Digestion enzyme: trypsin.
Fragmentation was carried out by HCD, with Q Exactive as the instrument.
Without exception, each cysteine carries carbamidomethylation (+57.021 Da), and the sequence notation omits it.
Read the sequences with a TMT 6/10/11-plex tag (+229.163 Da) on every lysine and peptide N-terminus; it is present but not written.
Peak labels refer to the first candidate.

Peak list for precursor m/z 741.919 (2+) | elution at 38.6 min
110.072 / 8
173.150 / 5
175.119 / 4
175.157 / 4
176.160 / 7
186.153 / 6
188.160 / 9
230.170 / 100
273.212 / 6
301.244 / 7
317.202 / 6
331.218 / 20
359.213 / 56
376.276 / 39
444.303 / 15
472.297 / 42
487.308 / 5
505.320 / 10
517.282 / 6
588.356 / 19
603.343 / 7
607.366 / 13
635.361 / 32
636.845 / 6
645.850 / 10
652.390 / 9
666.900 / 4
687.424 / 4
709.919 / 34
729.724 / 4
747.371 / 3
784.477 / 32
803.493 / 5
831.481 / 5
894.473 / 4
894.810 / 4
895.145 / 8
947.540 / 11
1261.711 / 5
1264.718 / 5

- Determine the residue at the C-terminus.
  Lysine (K).

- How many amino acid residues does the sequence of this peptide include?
  Peptide length = 8 residues.

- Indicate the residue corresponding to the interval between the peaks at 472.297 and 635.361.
  Between the peaks lies a gap of 163.064, matching tyrosine (Y), for which the residue mass is 163.063.

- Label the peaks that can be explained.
  m/z 376.276: y1
m/z 505.320: y2
m/z 359.213: b1
m/z 472.297: b2
m/z 635.361: b3
m/z 831.481: b5
m/z 487.308: y2-18
m/z 588.356: y3-64
m/z 687.424: y4-64
m/z 784.477: y5-64
m/z 947.540: y6-64
m/z 331.218: a1
m/z 444.303: a2
m/z 607.366: a3
m/z 803.493: a5
m/z 709.919: parent-64^2
m/z 230.170: cleaved tag

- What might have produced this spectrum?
  EIYPVM(ox)EK
Est. probability: 99%
Also possible: none

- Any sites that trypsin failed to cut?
  There are none.